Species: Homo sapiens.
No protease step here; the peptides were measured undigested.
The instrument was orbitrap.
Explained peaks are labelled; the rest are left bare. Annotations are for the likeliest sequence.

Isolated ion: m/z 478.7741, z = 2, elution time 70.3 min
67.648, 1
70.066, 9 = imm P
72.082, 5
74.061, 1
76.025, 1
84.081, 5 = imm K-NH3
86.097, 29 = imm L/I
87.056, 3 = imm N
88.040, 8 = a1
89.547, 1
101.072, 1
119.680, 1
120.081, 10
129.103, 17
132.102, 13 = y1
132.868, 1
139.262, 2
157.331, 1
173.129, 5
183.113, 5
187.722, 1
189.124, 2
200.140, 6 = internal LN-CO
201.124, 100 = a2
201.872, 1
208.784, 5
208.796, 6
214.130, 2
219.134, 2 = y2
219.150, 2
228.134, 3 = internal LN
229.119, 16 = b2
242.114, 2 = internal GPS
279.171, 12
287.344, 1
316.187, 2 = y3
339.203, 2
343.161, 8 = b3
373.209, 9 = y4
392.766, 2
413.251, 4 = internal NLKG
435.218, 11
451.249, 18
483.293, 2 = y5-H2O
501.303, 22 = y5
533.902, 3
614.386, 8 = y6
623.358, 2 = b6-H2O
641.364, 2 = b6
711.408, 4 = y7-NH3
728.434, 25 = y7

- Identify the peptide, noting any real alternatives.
  DLNLKGPSL
Match confidence: almost certain, 99%